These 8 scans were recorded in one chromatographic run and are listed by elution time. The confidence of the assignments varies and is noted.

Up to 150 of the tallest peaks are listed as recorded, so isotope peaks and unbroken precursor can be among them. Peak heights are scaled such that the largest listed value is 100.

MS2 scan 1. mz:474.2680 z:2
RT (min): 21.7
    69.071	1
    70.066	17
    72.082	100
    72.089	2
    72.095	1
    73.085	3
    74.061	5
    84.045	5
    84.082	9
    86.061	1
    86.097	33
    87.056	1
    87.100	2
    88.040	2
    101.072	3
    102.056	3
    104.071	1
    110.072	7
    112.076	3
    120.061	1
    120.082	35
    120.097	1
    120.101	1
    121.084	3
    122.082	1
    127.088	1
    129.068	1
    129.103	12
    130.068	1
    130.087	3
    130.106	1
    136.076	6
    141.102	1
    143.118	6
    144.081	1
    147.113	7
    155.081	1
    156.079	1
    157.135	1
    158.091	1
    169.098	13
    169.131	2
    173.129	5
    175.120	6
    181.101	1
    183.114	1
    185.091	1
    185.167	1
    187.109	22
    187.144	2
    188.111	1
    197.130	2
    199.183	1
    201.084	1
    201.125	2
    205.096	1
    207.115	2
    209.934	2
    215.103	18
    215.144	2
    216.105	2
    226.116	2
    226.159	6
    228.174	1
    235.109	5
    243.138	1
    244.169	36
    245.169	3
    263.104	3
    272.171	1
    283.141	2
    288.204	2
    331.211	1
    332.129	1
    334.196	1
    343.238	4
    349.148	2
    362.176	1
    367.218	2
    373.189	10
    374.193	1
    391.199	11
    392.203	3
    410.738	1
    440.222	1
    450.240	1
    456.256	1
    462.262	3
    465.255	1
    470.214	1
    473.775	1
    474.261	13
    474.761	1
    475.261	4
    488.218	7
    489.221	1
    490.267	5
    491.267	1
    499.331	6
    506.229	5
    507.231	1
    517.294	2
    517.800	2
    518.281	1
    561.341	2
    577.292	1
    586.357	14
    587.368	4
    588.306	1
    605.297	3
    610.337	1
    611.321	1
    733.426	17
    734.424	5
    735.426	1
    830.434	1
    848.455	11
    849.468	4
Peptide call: VDFSK(fo)VPK
Probability: 0.90
Labelled peaks:
y1	147.113
y2	244.169
y3	343.238
y4	499.331
y5	586.357
y6	733.426
y6++	367.218
y7	848.455
b2	215.103
b3	362.176
b5	605.297
y1-H2O	129.103
y1-NH3	130.087
y7-H2O	830.434
a2	187.109
p-H2O++	465.255
internal VP	197.130
internal FS-CO	207.115
internal FS	235.109
internal DF	263.104
internal FSK(fo)-H2O	373.189
internal FSK(fo)	391.199
internal FSK(fo)V	490.267
internal DFSK(fo)	506.229
imm. P	70.066
imm. V	72.082
imm. K-NH3	84.082
imm. D	88.040
imm. F	120.082
imm. V 13C	73.085
imm. F 13C	121.084
y1-H2O 13C	130.106
a2 13C	188.111
b2 13C	216.105
internal FSK(fo)-H2O 13C	374.193
internal FSK(fo) 13C	392.203
internal FSK(fo)V 13C	491.267
internal DFSK(fo) 13C	507.231
y6 13C	734.424
y6 13C2	735.426

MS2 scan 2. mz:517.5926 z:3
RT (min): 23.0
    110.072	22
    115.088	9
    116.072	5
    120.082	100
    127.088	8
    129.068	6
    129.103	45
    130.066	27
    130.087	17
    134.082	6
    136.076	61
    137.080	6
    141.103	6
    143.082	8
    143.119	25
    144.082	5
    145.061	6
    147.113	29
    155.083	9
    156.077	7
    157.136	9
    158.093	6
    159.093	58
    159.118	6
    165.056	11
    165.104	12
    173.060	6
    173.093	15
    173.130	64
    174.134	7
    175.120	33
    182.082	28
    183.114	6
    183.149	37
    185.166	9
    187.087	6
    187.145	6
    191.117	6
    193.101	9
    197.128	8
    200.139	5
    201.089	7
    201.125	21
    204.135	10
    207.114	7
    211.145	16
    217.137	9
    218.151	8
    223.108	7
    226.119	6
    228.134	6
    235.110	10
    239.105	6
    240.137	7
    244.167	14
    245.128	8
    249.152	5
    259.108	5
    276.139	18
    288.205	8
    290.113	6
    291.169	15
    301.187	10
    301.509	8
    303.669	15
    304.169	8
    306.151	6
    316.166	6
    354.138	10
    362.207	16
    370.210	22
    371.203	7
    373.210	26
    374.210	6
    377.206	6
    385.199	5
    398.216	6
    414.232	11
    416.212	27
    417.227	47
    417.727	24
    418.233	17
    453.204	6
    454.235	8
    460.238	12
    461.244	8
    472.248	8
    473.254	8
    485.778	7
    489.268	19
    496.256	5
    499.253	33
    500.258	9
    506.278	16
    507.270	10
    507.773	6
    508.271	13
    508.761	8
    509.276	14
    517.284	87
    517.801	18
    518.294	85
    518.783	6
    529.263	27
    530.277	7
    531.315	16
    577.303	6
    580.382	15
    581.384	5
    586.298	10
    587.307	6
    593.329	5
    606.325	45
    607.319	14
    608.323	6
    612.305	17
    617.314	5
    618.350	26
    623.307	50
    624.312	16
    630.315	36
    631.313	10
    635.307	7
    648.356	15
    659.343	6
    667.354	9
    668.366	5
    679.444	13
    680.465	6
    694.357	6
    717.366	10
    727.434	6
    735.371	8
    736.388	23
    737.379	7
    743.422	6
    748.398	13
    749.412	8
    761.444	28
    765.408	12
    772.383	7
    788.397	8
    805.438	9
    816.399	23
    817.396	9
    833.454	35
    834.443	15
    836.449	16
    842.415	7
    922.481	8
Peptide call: not identified

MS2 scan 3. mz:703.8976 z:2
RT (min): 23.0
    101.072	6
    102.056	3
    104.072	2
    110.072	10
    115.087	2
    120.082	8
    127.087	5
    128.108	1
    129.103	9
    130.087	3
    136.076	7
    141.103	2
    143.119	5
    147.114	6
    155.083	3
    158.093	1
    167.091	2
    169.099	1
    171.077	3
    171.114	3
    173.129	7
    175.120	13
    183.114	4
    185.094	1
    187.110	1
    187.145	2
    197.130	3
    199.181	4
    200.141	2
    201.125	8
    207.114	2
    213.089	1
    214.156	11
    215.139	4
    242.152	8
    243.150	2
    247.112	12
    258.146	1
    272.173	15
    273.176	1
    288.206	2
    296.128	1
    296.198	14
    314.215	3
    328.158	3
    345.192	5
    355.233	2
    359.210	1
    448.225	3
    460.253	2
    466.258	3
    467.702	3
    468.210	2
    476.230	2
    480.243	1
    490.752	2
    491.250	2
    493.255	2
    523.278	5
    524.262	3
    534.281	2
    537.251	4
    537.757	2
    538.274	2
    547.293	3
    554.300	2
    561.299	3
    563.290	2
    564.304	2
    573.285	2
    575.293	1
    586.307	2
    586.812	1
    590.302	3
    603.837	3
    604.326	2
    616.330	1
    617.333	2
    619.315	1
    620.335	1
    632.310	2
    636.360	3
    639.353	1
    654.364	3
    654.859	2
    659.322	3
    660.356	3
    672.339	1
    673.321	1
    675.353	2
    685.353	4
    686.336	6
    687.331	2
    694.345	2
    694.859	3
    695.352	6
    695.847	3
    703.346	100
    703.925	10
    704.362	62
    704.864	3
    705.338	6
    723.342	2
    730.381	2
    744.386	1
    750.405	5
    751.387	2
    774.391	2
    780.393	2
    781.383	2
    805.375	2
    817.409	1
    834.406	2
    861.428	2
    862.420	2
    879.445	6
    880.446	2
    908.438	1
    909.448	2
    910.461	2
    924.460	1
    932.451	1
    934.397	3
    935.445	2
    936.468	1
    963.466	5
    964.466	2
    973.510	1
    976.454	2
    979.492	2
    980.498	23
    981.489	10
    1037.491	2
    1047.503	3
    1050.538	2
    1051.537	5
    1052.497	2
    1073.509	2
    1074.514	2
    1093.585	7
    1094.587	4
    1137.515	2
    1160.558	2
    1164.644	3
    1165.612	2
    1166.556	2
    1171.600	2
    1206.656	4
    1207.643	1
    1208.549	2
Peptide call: VTLITENLGH(cam)PR
Probability: 0.90
Labelled peaks:
y1	175.120
y2	272.173
y3	466.258
y4	523.278
y5	636.360
y6	750.405
y7	879.445
y8	980.498
y8++	490.752
y9	1093.585
y9++	547.293
y10	1206.656
y10++	603.837
y11++	654.364
b2	201.125
y1-NH3	158.093
y7-H2O	861.428
y7-NH3	862.420
y8-NH3	963.466
b2-H2O	183.114
b3-H2O	296.198
a2	173.129
imm. E	102.056
imm. H	110.072
y2 13C	273.176
y8++ 13C	491.250
y7 13C	880.446
y8-NH3 13C	964.466
y9 13C	1094.587

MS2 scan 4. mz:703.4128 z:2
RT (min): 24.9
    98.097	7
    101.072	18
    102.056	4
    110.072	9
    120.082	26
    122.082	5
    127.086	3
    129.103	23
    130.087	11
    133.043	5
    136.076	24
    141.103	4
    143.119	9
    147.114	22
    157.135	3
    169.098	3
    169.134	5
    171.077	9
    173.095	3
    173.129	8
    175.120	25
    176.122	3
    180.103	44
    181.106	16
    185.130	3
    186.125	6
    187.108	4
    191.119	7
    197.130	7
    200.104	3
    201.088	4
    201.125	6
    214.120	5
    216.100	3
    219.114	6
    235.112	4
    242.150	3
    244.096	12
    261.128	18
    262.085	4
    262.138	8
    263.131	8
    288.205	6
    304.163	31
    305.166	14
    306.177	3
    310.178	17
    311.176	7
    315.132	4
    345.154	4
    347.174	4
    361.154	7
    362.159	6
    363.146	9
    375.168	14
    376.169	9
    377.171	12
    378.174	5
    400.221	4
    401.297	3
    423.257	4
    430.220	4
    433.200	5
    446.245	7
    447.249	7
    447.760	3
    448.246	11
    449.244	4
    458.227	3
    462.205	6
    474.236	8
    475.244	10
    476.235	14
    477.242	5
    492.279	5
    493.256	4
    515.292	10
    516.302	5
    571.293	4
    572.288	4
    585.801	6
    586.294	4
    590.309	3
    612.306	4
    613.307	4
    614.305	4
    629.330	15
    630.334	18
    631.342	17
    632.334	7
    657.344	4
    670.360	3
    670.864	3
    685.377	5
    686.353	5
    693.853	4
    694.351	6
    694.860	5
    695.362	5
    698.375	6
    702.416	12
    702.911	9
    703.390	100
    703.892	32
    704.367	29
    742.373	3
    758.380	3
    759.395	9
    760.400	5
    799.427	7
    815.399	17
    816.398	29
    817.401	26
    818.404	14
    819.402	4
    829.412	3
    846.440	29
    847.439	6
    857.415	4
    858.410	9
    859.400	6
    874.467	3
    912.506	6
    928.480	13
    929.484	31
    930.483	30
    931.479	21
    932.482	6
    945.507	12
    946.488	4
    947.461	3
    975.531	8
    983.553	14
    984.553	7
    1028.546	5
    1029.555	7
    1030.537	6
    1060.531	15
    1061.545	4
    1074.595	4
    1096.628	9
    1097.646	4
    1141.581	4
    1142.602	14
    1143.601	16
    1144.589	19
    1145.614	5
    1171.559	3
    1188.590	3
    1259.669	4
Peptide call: none found

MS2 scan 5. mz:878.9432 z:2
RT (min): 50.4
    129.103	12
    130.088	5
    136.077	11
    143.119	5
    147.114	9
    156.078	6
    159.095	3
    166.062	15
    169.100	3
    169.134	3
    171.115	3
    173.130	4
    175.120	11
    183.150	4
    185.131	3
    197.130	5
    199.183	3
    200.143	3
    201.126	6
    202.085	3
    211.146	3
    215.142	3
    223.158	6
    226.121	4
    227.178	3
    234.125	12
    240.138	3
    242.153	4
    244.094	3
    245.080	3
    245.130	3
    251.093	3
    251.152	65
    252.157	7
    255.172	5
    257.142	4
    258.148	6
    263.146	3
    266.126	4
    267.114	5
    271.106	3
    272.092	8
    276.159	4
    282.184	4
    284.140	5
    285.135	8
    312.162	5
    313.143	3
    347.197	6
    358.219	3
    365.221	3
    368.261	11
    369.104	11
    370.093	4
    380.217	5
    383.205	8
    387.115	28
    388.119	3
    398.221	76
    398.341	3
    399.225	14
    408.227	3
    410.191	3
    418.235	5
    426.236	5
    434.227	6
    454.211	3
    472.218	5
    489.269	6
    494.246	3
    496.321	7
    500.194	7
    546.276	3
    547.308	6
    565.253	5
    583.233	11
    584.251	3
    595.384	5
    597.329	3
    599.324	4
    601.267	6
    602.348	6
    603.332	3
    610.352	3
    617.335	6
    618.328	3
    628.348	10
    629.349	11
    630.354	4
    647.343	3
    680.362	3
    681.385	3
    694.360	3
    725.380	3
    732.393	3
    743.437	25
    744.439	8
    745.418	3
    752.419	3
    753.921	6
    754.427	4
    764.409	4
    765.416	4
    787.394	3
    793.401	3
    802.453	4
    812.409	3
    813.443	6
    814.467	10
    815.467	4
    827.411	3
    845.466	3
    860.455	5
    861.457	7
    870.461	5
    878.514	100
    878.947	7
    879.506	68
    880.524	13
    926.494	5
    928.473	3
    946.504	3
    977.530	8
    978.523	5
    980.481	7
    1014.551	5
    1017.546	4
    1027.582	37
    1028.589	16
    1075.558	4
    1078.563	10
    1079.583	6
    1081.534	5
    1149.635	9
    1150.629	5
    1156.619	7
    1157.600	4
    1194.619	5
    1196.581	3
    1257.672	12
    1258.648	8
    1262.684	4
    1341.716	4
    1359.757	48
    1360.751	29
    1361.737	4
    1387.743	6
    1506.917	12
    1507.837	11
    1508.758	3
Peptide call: (fo)-NEDITEPQSILAAAEK
Probability: 0.80
Could also be: other, 0.20
Labelled peaks:
y1	147.114
y2	276.159
y3	347.197
y4	418.235
y5	489.269
y6	602.348
y8	802.453
y10	1027.582
y11	1156.619
y12	1257.672
y12++	629.349
b2	272.092
b3	387.115
b4	500.194
y1-H2O	129.103
y1-NH3	130.088
y2-H2O	258.148
b3-H2O	369.104
b3-NH3	370.093
b5-H2O	583.233
a2	244.094
internal PQSI	426.236
b3 13C	388.119
y10 13C	1028.589

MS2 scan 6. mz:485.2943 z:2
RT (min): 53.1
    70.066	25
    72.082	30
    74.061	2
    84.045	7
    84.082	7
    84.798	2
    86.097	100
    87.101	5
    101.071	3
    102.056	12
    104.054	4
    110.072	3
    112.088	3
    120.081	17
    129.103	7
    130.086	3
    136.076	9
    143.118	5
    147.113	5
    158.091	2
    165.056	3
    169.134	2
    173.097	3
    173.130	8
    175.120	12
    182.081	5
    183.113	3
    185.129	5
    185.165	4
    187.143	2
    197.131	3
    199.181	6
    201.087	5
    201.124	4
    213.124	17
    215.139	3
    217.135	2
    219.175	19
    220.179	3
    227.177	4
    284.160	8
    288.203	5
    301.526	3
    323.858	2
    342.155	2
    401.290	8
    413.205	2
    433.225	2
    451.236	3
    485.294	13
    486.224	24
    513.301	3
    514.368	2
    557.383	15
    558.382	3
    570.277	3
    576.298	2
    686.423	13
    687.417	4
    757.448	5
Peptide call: (fo)-ALAEGVLLR
Probability: 0.85
Could also be: other, 0.15
Labelled peaks:
y1	175.120
y2	288.203
y3	401.290
y5	557.383
y6	686.423
y7	757.448
b2	213.124
b3	284.160
b4	413.205
y1-NH3	158.091
a2	185.129
p++	485.294
internal LL-CO	199.181
internal AE	201.087
internal LL	227.177
imm. V	72.082
imm. E-H2O	84.045
imm. L/I	86.097
imm. E	102.056
imm. R-NH3	112.088
imm. L/I 13C	87.101
y5 13C	558.382

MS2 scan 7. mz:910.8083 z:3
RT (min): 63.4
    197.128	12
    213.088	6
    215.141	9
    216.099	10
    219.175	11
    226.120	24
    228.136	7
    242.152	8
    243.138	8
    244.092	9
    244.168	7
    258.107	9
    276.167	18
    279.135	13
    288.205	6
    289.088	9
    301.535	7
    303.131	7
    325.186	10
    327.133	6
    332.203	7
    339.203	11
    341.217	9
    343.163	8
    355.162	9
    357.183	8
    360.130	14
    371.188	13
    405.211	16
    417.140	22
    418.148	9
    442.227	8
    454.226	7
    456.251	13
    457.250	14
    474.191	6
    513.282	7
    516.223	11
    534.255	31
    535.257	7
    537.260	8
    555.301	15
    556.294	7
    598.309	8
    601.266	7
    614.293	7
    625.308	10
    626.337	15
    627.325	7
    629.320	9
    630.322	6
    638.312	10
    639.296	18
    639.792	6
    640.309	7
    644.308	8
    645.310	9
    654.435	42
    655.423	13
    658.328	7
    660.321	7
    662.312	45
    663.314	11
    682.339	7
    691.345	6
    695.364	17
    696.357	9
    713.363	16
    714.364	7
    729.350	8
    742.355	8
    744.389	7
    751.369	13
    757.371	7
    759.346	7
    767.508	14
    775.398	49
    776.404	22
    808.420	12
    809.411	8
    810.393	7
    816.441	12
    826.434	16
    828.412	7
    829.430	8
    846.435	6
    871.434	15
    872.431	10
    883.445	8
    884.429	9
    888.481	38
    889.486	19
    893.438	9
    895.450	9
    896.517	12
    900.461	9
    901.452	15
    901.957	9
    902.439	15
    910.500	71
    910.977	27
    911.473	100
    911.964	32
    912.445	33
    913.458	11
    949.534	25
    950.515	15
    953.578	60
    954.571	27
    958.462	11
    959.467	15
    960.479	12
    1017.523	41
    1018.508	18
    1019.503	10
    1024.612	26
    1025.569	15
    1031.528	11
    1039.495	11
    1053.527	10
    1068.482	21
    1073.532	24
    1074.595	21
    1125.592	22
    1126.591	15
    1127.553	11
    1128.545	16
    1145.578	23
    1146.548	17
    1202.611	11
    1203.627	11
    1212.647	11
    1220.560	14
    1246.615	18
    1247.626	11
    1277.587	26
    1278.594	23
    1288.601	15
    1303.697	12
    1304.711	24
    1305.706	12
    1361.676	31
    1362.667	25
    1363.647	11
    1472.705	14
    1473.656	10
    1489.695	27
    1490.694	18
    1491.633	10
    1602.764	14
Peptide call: LAK(fo)DVASLSSQLQDTQELLQEETR
Probability: 0.90
Labelled peaks:
y2	276.167
y3	405.211
y4	534.255
y5	662.312
y6	775.398
y7	888.481
y8	1017.523
y9	1145.578
y10	1246.615
y11	1361.676
y12	1489.695
b3	341.217
b4	456.251
b9++	457.250
y5-H2O	644.308
y6-H2O	757.371
y9-H2O	1127.553
y9-NH3	1128.545
y12-NH3	1472.705
y15-H2O++	900.461
b7-H2O	695.364
b7-NH3	696.357
b11-NH3++	556.294
internal SSQ	303.131
internal AK(fo)D	343.163
internal AK(fo)DV	442.227
y4 13C	535.257
y5 13C	663.314
y6 13C	776.404
y7 13C	889.486
y10 13C	1247.626
y12 13C	1490.694

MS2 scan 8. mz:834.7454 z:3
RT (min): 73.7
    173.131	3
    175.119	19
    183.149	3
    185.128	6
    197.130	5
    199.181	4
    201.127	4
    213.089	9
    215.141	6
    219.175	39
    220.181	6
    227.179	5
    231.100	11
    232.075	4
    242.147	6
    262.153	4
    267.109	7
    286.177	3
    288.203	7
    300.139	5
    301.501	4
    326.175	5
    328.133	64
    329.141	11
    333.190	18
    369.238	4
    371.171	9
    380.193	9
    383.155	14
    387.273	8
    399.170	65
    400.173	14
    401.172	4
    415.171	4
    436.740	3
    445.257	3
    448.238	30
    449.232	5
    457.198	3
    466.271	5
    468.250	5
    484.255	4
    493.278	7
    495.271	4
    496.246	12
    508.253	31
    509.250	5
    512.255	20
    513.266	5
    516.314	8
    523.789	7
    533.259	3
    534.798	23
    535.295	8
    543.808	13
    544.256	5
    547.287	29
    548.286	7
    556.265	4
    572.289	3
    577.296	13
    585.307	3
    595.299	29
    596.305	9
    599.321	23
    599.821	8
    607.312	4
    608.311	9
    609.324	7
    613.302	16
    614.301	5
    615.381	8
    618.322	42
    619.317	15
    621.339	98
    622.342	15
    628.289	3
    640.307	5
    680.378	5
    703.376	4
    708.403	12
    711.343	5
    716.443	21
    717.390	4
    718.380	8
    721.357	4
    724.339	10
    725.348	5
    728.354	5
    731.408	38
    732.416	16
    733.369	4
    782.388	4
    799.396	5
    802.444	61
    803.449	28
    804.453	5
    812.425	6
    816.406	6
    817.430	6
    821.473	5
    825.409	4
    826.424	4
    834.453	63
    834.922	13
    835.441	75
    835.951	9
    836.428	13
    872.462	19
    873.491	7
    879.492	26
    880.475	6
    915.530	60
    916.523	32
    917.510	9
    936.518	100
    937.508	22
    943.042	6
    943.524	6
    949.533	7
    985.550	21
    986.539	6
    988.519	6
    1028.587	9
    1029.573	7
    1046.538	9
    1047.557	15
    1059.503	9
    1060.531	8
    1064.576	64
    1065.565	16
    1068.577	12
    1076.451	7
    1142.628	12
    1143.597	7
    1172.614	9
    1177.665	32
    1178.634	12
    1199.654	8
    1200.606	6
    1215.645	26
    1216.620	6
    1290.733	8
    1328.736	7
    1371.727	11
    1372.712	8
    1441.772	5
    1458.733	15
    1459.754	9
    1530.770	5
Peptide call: C(pyrocam)LAALTEC(cam)AASGDGNILALAVDASR
Probability: 0.70
Could also be: other, 0.30
Labelled peaks:
y1	175.119
y2	262.153
y3	333.190
y5	547.287
y6	618.322
y7	731.408
y8	802.444
y9	915.530
y14	1371.727
b3	328.133
b4	399.170
b5	512.255
b6	613.302
b7-H2O	724.339
a3	300.139
a6	585.307
internal ALT	286.177
b4 13C	400.173
y5 13C	548.286
b6 13C	614.301
b7-H2O 13C	725.348
y7 13C	732.416
y8 13C	803.449
y8 13C2	804.453

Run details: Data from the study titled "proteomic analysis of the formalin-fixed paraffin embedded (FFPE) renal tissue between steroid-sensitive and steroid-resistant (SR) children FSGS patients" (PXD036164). organism=Homo sapiens. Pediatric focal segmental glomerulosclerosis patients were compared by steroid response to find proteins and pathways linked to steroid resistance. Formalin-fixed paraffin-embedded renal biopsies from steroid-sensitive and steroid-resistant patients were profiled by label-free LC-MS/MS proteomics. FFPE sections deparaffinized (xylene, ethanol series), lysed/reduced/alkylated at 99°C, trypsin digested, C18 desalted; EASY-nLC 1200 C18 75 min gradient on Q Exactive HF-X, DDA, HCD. Proteins were subjected to digestion with trypsin. Fragmentation method: HCD.